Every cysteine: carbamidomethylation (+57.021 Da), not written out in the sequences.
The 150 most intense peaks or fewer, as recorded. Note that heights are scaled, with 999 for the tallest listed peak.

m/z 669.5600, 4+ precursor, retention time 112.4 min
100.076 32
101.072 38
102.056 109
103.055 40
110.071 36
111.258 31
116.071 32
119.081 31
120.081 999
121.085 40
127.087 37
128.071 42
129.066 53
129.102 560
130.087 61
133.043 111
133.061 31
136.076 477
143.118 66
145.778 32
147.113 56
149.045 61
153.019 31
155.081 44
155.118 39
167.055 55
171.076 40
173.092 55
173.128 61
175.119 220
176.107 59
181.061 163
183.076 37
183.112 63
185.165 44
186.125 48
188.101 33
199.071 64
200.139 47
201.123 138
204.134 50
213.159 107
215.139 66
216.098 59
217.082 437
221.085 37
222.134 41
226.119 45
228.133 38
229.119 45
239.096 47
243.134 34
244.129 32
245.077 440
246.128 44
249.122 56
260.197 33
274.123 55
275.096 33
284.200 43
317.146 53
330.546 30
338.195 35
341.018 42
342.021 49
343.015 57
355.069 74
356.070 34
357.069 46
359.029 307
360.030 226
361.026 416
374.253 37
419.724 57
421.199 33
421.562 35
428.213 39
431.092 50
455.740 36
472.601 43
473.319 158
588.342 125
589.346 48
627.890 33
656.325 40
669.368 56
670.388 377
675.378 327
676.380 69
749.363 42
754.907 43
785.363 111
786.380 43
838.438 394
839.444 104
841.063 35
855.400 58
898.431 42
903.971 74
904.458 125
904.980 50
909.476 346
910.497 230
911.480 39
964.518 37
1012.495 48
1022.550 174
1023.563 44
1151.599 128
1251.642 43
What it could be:
  DEFTN[Deamidated]TCPSDKEVEIAYSDVAKR (confidence 95%)
Calculated monoisotopic mass: 2674.2068 Da
Precursor error: +1.5 ppm
Protein: Chloride intracellular channel protein 4 (CLIC4, Q9Y696)
Observed mass: 2674.211 Da
Residues whose order the peaks leave open: D1-E2, F3-T6, P8-V13, A21-K22
Labelled peaks:
- 102.056: Imm-E
- 120.081: Imm-F
- 121.085: Imm-F isotope
- 133.043: Imm-C(cam)
- 136.076: Imm-Y
- 175.119: y(1)
- 200.139: internal AK
- 201.123: internal EV-28
- 215.139: internal EI-28
- 217.082: a(2)
- 229.119: internal EV
- 243.134: internal EI
- 244.129: internal DK
- 245.077: b(2)
- 249.122: internal FT
- 338.195: y(6)^2
- 374.253: y(3)
- 419.724: y(7)^2
- 428.213: internal PSDK
- 473.319: y(4)
- 588.342: y(5)
- 589.346: y(5) isotope
- 656.325: y(17)^3
- 675.378: y(6)
- 676.380: y(6) isotope
- 838.438: y(7)
- 839.444: y(7) isotope
- 903.971: y(16)^2
- 909.476: y(8)
- 1022.550: y(9)
- 1151.599: y(10)

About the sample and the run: Source organism: Homo sapiens. Conditions of this sample: strain: HUVEC (primary human umbilical vein endothelial cells); material: endothelial cells; treatment: interleukin 1-beta; extract: nuclear protein fraction; method: label-free DDA, Q Exactive. Digestion protease: trypsin. Spectra were acquired by HCD fragmentation.